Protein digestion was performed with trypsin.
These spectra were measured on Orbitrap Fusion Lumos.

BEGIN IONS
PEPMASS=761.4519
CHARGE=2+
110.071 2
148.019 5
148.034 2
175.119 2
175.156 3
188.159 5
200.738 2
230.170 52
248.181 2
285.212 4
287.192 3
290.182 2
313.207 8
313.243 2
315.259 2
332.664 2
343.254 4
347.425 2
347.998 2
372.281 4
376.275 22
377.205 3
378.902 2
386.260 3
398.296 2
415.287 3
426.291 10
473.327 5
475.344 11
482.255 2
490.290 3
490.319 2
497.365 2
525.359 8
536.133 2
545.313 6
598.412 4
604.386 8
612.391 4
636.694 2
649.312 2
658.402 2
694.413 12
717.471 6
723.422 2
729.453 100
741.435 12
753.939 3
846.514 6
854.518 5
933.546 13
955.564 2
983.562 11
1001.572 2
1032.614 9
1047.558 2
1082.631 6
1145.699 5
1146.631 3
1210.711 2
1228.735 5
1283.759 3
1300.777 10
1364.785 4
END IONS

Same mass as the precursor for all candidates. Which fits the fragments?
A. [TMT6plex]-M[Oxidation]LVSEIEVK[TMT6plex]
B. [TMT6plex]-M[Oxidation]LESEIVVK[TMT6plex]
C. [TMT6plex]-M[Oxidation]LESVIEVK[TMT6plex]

Candidate A, [TMT6plex]-M[Oxidation]LVSEIEVK[TMT6plex].

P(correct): 99%
Ions assigned:
- y1, 376.275
- y2, 475.344
- y3, 604.386
- y4, 717.471
- y5, 846.514
- y6, 933.546
- y7, 1032.614
- y8, 1145.699
- b1, 377.205
- b2, 490.290
- b7, 1047.558
- b8, 1146.631
- b2-CH4SO, 426.291
- b3-CH4SO, 525.359
- b4-CH4SO, 612.391
- b5-CH4SO, 741.435
- b6-CH4SO, 854.518
- b7-CH4SO, 983.562
- b8-CH4SO, 1082.631
- prec-CH4SO^2, 729.453
- intact tag, 230.170